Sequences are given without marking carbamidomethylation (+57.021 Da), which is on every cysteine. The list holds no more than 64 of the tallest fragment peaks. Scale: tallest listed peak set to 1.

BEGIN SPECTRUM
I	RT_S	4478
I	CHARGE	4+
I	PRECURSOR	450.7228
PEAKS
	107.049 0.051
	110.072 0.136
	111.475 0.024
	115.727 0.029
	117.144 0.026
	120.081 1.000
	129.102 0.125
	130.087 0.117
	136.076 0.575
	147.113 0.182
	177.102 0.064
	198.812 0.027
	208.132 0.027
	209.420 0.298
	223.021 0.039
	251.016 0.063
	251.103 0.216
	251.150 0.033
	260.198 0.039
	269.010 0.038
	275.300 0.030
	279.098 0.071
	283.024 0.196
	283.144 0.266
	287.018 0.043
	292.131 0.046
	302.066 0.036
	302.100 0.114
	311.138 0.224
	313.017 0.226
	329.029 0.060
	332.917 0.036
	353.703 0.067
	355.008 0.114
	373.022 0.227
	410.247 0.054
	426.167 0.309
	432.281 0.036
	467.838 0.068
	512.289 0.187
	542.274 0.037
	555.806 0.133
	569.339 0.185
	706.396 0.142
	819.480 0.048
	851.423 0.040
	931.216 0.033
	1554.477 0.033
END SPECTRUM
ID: FYDYTSGFLHHATIK - confident, 99%
Theoretical neutral mass: 1798.8679 Da; Precursor mass error: -3.2 ppm; Cleavages seen: 10 of 14; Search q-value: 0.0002; Stretches of unproven order: F1-Y2, Y4-T5, G7-F8, A12-T13
Peaks accounted for: 147.113 [y1]; 260.198 [y2]; 432.281 [y4]; 569.339 [y5]; 706.396 [y6]; 353.703 [y6^2]; 819.480 [y7]; 410.247 [y7^2]; 512.289 [y9^2]; 555.806 [y10^2]; 311.138 [b2]; 426.167 [b3]; 129.102 [y1-H2O]; 130.087 [y1-NH3]; 208.132 [y4-NH3^2]; 283.144 [a2]; 251.103 [internal YD-CO]; 251.150 [internal LH]; 279.098 [internal YD]; 292.131 [internal SGF]; 110.072 [imm H]; 120.081 [imm F]; 136.076 [imm Y]

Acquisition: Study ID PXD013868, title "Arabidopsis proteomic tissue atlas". Species of origin: Arabidopsis thaliana. Digestion enzyme: trypsin. Recorded with HCD fragmentation (instrument: Q Exactive HF).